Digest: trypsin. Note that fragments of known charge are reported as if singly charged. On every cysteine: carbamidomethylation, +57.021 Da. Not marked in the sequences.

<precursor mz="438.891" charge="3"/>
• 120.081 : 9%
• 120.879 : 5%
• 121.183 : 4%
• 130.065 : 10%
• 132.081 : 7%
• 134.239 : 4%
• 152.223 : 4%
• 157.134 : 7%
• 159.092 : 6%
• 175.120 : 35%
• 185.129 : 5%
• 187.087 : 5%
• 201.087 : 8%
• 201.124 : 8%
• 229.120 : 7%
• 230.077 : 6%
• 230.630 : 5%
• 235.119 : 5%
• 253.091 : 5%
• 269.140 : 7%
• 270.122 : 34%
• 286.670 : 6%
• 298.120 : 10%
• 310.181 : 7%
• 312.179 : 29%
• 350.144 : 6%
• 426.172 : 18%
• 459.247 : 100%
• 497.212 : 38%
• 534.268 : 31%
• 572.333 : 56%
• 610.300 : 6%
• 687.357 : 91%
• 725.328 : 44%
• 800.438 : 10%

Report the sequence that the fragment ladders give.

With a charge of 3+, the precursor at m/z 438.891 amounts to 1313.651 Da as a neutral molecule.

Take water plus a proton (19.018) as the start and read the y series from the C-terminus:
y1 175.120: +156.102 = R
y2 312.179: +137.059 = H
y3 459.247: +147.068 = F
y4 572.333: +113.086 = L/I
y5 687.357: +115.024 = D
y6 800.438: +113.081 = L/I
Step from the final y ion to the whole peptide (MH+): 514.22 = an unread stretch

Partial sequence: [gap 514.22]LDLFHR. Any L could be I.

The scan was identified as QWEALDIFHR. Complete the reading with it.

514.22 Da is QWEA, whose residues add up to 514.218.
Its calculated mass is 1313.652 Da, and the precursor gives 1313.651.

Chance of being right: 0.99
Peak labels:
175.12 y1 +R
312.18 y2 +H
459.25 y3 +F
572.33 y4 +I
286.67 y4^2
687.36 y5 +D
800.44 y6 +L
298.12 b2-17
497.21 b4-18
610.30 b5-18
725.33 b6-18
157.13 internal AL-28
185.13 internal AL
201.09 internal EA
201.12 internal LD-28
229.12 internal LD
120.08 imm. F
159.09 imm. W